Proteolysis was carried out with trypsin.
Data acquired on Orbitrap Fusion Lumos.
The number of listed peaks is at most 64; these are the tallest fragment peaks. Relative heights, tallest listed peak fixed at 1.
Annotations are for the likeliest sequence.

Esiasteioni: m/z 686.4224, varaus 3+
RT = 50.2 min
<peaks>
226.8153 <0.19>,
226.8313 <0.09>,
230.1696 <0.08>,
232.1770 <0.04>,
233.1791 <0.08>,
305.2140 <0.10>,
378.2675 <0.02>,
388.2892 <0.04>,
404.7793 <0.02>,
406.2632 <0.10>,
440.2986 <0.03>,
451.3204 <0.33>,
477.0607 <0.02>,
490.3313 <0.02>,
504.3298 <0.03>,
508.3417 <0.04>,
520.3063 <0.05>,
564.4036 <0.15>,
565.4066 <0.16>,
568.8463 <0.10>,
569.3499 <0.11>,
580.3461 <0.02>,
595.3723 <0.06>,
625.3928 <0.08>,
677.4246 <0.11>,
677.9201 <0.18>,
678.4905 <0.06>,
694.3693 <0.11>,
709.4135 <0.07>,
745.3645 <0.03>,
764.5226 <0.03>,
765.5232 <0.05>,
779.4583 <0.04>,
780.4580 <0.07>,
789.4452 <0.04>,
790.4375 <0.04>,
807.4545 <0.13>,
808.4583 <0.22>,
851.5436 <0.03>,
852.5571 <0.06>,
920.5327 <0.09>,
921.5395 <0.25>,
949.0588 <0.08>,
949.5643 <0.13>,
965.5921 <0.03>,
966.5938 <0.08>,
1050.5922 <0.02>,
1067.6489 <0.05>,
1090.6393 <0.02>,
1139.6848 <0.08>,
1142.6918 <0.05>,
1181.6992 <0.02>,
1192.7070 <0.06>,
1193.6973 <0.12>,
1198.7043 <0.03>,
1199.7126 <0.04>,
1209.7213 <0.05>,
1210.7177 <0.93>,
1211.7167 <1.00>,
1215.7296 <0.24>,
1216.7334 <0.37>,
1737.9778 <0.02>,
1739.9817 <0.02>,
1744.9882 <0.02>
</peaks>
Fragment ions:
305.2140,intact tag
404.7793,b2^2
440.2986,b3^2
451.3204,y1
490.3313,y2-H2O
504.3298,b4^2
508.3417,y2
568.8463,b5^2
569.3499,b5^2 iso1
595.3723,y3
625.3928,b6^2
709.4135,y4
1050.5922,y7
Top candidate: [TMTpro]-K[TMTpro]AAQEIVNSGK[TMTpro]
Confidence: fairly confident
PTMs: a TMTpro tag on the N-terminus, a TMTpro tag on K1 and a TMTpro tag on K11
Calculated mass: 2056.2462 Da
Precursor mass error: -0.4 ppm
Intensity explained: 14%
Observed mass: 2056.245 Da
Stretches of unproven order: K1-A2
Probably co-isolated: [TMTpro]-TNSSIIK[TMTpro] (2+, m/z 685.93): b2 520.3063, y2 564.4036, b4 694.3693, y4 764.5226, b5 807.4545, b6 920.5327, y6 965.5921